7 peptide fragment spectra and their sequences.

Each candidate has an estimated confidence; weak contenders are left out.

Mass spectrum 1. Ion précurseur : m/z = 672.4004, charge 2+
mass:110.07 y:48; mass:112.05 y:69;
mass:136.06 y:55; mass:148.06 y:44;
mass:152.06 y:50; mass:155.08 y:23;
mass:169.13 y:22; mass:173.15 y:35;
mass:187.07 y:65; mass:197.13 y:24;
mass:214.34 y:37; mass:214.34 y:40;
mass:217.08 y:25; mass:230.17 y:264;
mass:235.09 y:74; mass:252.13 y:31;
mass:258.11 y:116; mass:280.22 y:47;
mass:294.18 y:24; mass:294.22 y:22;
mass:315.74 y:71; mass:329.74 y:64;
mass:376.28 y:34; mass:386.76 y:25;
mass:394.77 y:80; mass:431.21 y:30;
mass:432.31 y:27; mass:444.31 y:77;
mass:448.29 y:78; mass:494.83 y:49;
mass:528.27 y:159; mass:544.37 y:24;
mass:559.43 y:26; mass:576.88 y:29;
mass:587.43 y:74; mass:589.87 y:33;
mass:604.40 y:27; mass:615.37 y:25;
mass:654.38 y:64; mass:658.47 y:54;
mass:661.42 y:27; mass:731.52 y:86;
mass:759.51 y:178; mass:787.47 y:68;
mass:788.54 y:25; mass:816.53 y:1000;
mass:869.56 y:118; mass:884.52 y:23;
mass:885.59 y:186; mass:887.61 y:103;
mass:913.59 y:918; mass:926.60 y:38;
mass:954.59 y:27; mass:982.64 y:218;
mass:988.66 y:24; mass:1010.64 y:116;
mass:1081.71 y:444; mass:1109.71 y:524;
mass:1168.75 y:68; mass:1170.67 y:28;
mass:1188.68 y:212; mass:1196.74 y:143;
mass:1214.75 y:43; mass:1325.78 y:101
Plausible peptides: {"[TMT6plex]-K[TMT6plex]ATGPPVSE": "99%"}
Bond coverage: 8 of 8
Ion assignments: {"y1": 148.06, "internal GP": 155.08, "internal PV-CO": 169.13, "internal PV": 197.13, "y2-H2O": 217.08, "whole tag": 230.17, "y2": 235.09, "internal GPP": 252.13, "internal PPV": 294.18, "y4": 431.21, "b5-H2O++": 448.29, "y5": 528.27, "a1": 559.43, "b1": 587.43, "b8-H2O++": 589.87, "b2": 658.47, "a3": 731.52, "b3": 759.51, "a4": 788.54, "b4": 816.53, "a5": 885.59, "b5": 913.59, "a6": 982.64, "b6": 1010.64, "a7": 1081.71, "b7": 1109.71, "a8": 1168.75, "b8": 1196.74}

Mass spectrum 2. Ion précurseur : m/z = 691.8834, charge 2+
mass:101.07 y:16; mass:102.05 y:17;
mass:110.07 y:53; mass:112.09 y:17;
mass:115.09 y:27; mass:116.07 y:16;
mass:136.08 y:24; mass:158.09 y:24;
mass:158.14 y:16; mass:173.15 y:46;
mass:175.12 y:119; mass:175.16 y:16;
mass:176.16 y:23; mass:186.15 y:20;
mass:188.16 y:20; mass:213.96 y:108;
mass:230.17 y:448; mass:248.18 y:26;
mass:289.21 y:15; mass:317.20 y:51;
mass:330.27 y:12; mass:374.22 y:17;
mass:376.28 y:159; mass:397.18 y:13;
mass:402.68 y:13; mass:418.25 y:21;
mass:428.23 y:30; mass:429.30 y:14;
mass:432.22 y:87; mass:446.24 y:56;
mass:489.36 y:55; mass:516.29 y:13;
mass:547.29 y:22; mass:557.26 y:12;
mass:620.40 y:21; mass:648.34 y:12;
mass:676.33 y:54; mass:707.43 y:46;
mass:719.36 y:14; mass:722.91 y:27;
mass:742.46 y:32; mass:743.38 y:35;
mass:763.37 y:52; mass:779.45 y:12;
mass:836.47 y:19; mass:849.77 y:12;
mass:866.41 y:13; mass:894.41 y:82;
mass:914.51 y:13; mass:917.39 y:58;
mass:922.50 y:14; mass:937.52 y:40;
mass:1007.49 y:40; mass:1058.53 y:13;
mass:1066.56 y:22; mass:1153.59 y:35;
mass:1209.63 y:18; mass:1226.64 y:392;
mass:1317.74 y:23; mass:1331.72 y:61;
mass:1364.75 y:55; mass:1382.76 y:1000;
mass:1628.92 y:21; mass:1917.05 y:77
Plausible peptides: {"[TMT6plex]-SETESMLK[TMT6plex]": "99%"}
Bond coverage: 7 of 7
Ion assignments: {"imm E": 102.05, "whole tag": 230.17, "a1": 289.21, "b1": 317.20, "y1": 376.28, "a2": 418.25, "b2-H2O": 428.23, "b2": 446.24, "y2": 489.36, "b3": 547.29, "y3": 620.40, "a4": 648.34, "b4": 676.33, "y4": 707.43, "b5": 763.37, "y5": 836.47, "a6": 866.41, "b6": 894.41, "y6": 937.52, "b7": 1007.49, "y7": 1066.56, "parent": 1382.76}

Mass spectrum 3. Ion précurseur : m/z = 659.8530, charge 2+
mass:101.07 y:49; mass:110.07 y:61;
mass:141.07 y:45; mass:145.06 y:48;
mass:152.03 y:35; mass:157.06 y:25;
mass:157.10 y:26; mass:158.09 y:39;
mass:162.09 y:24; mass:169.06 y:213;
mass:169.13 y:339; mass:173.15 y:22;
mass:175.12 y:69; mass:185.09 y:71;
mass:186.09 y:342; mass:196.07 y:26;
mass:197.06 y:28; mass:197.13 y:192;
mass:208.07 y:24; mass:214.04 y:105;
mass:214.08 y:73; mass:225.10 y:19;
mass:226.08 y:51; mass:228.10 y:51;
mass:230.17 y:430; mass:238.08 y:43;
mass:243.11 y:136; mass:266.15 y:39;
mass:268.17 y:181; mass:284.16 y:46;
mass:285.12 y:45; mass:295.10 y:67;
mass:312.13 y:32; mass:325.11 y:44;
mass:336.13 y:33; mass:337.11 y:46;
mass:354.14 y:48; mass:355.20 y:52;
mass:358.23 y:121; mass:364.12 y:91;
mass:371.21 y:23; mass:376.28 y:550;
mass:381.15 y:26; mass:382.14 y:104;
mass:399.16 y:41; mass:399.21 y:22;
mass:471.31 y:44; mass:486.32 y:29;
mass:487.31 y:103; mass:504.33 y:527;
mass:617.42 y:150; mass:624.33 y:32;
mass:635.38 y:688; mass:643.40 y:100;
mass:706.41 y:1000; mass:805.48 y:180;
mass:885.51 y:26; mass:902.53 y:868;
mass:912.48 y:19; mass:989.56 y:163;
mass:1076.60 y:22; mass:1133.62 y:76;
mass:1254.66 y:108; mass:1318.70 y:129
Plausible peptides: {"GQGSSPVAMQK[TMT6plex]": "99%"}
Bond coverage: 9 of 10
Ion assignments: {"imm Q": 101.07, "internal GS": 145.06, "internal SP-CO": 157.10, "a2": 158.09, "b2-NH3": 169.06, "internal PV-CO": 169.13, "internal SP": 185.09, "b2": 186.09, "internal PV": 197.13, "b3-H2O": 225.10, "b3-NH3": 226.08, "whole tag": 230.17, "b3": 243.11, "internal SPV-H2O": 266.15, "internal PVA": 268.17, "internal SPV": 284.16, "b4-H2O": 312.13, "internal SPVA": 355.20, "y1": 376.28, "b5-H2O": 399.16, "internal PVAM": 399.21, "y2-H2O": 486.32, "y2-NH3": 487.31, "y2": 504.33, "y3": 635.38, "y4": 706.41, "y5": 805.48, "y6-NH3": 885.51, "y6": 902.53, "y7": 989.56, "y8": 1076.60, "y9": 1133.62, "parent": 1318.70}

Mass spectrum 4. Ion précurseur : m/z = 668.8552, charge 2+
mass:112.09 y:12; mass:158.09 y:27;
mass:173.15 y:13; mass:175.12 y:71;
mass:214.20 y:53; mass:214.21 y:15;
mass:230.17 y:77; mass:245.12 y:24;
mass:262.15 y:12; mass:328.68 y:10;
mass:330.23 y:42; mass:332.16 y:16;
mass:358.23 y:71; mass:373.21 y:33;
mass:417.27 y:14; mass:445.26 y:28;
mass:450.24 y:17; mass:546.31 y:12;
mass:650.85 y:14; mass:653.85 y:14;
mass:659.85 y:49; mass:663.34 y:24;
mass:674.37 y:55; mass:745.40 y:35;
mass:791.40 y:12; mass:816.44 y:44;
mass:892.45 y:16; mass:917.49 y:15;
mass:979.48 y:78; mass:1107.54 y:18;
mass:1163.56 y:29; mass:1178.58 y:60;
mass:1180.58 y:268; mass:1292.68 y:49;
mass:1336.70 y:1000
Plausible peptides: {"[TMT6plex]-QSTQAATASSR": "99%"}
Bond coverage: 9 of 10
Ion assignments: {"imm R-NH3": 112.09, "y1-NH3": 158.09, "y1": 175.12, "whole tag": 230.17, "y2-NH3": 245.12, "y2": 262.15, "a1": 330.23, "y3-NH3": 332.16, "b1": 358.23, "a2": 417.27, "b2": 445.26, "b3": 546.31, "parent-H2O++": 659.85, "y7": 663.34, "b4": 674.37, "b5": 745.40, "y8": 791.40, "b6": 816.44, "y9": 892.45, "b7": 917.49, "y10": 979.48, "parent": 1336.70}

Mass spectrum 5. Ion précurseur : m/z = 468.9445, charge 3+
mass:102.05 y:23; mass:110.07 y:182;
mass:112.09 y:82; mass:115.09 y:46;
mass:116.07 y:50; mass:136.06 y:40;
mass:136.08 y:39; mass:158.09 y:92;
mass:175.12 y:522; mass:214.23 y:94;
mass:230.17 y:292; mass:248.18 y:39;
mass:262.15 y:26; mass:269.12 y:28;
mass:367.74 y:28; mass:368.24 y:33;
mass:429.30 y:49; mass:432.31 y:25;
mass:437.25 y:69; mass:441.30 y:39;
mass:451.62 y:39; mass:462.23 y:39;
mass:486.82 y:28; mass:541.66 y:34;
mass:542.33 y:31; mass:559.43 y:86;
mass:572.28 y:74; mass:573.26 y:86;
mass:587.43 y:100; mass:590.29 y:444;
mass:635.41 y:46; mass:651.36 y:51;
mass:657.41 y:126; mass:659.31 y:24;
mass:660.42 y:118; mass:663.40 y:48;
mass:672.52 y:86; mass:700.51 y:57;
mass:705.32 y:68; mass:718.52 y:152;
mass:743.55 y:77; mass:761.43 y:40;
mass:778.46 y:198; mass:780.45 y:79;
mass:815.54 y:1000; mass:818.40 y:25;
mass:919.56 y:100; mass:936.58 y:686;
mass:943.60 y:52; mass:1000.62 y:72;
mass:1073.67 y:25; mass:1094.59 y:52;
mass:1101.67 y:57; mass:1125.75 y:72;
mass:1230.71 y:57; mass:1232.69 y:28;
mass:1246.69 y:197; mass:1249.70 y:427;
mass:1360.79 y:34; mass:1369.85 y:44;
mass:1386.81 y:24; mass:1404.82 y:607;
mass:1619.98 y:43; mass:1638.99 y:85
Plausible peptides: {"[TMT6plex]-K[TMT6plex]LN[Deamidated]QGTER": "99%"}
Bond coverage: 7 of 7
Ion assignments: {"imm E": 102.05, "imm R-NH3": 112.09, "y1-NH3": 158.09, "y1": 175.12, "whole tag": 230.17, "y4": 462.23, "b6-H2O++": 542.33, "a1": 559.43, "y5-H2O": 572.28, "y5-NH3": 573.26, "b1": 587.43, "y5": 590.29, "a2": 672.52, "b2": 700.51, "y6": 705.32, "b3": 815.54, "y7": 818.40, "b4": 943.60, "b5": 1000.62, "a6": 1073.67, "b6": 1101.67, "b7": 1230.71, "parent": 1404.82}

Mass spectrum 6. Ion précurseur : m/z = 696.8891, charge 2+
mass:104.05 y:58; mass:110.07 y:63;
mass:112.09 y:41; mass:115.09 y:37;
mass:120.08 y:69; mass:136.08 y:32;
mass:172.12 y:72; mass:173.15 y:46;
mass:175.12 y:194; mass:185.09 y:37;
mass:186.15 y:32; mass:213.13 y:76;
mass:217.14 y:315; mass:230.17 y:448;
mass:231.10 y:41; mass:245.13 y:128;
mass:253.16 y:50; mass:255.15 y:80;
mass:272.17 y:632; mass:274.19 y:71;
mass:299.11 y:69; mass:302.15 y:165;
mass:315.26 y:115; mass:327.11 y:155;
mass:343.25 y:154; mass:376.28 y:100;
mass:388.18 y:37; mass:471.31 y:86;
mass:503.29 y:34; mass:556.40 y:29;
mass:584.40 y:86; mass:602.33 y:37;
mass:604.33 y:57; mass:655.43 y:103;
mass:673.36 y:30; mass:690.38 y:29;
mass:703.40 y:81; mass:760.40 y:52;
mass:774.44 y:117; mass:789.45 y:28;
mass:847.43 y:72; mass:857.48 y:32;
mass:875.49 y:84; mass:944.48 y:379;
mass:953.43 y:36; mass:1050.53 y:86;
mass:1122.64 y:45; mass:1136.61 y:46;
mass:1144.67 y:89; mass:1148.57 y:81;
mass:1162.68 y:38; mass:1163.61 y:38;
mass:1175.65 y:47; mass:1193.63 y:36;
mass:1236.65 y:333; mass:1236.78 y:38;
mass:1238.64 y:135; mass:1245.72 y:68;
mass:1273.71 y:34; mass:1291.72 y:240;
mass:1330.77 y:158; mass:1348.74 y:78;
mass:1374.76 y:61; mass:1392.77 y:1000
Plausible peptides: {"[TMT6plex]-LC[Carbamidomethyl]TVATLRET": "90%"}
Bond coverage: 8 of 9
Ion assignments: {"imm R-NH3": 112.09, "whole tag": 230.17, "y2-H2O": 231.10, "a1": 315.26, "b1": 343.25, "y3-NH3": 388.18, "b2": 503.29, "b3": 604.33, "y6": 690.38, "b4": 703.40, "b5": 774.44, "y7": 789.45, "b6-H2O": 857.48, "b6": 875.49, "y9": 1050.53, "b8": 1144.67, "a9": 1245.72, "b9": 1273.71, "parent": 1392.77}

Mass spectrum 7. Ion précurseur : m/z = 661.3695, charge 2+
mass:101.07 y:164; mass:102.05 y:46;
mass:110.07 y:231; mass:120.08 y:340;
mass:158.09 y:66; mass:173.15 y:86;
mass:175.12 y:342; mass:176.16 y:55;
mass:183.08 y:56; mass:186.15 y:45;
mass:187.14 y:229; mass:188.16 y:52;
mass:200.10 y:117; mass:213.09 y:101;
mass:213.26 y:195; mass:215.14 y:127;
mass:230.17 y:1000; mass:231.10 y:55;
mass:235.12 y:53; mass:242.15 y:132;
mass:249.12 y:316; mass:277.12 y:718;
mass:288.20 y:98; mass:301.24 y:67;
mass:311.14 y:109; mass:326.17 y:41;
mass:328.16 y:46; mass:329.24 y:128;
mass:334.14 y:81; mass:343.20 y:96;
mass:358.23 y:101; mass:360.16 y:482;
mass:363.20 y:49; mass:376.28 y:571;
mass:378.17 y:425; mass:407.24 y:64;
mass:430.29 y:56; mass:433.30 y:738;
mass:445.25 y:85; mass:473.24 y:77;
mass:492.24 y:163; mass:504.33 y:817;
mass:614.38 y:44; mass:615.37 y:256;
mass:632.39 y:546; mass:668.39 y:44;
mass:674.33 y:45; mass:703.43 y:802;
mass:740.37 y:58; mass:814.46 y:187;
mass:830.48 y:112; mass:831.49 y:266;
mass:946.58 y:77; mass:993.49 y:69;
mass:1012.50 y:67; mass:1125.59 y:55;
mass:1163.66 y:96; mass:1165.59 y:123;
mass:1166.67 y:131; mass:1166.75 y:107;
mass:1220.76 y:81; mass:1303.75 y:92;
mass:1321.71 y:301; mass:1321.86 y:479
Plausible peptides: {"FETLQAQAGK[TMT6plex]": "99%"}
Bond coverage: 8 of 9
Ion assignments: {"imm Q": 101.07, "imm E": 102.05, "imm F": 120.08, "internal TL-CO": 187.14, "internal QA": 200.10, "internal ET-H2O": 213.09, "internal TL": 215.14, "whole tag": 230.17, "internal ET": 231.10, "internal LQ": 242.15, "a2": 249.12, "b2": 277.12, "internal QAQ": 328.16, "internal TLQ": 343.20, "b3-H2O": 360.16, "y1": 376.28, "b3": 378.17, "y2": 433.30, "b4-H2O": 473.24, "y3": 504.33, "y4-H2O": 614.38, "y4-NH3": 615.37, "y4": 632.39, "y5": 703.43, "y6-NH3": 814.46, "y6": 831.49}

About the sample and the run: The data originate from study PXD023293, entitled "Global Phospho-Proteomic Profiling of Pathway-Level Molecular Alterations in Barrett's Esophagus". The material is from Homo sapiens. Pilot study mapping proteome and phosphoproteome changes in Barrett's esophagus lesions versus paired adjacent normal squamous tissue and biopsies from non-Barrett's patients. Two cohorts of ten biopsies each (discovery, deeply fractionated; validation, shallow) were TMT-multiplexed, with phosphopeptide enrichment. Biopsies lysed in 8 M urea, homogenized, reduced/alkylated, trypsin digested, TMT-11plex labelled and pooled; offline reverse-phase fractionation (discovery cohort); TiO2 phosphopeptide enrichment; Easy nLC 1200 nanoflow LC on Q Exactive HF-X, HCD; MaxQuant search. Protease for the digest: trypsin. Run on Q Exactive HF-X. Processing: isotope clusters collapsed and converted to charge 1; other peaks left as measured.